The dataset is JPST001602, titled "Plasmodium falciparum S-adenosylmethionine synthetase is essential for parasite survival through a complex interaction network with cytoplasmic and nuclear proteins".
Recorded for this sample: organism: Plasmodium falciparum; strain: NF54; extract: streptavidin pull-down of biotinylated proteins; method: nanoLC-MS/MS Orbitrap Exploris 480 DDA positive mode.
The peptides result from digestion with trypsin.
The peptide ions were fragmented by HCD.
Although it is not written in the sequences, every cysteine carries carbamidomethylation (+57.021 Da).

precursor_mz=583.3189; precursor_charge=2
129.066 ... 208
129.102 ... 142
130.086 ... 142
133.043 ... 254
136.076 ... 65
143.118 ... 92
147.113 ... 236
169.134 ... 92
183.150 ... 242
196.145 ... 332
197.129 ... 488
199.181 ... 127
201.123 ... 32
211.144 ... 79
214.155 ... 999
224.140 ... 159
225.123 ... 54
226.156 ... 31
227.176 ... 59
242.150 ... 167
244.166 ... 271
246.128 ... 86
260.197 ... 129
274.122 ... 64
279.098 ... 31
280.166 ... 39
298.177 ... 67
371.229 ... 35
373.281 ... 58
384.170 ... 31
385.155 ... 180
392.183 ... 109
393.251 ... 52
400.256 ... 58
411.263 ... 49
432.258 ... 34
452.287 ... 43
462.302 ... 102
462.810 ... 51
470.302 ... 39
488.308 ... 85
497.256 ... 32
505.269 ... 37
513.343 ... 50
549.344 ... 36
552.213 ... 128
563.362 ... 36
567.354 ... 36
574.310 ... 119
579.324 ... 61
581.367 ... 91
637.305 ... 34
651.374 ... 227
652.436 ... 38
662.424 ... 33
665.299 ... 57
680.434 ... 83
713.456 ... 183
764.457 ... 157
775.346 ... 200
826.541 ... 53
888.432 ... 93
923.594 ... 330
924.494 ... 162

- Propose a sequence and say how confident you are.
  QICLYDIIK (almost certain, 99%)

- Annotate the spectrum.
  129.102  y1-H2O+
130.086  y1-NH3+
133.043  immonium C(cam)
136.076  immonium Y
147.113  y1+
199.181  int(II-CO)
214.155  a2+
224.140  b2-H2O+
225.123  b2-NH3+
227.176  int(II)
242.150  b2+
246.128  int(IC-CO)
260.197  y2+
274.122  int(IC)
279.098  int(YD)
373.281  y3+
384.170  b3-H2O+
385.155  b3-NH3+
392.183  int(LYD)
470.302  y4-H2O+
488.308  y4+
497.256  b4-H2O+
505.269  int(LYDI)
552.213  int(CLYD)
574.310  precursor-H2O++
651.374  y5+
764.457  y6+
775.346  b6-H2O+
888.432  b7-H2O+
924.494  y7+
Probable co-eluting peptide: QIPISIIGVPK (2+), giving y2+ 244.166, y4+ 400.256, b4+ 452.287, y5+ 513.343, y7+ 713.456, y8+ 826.541, y9+ 923.594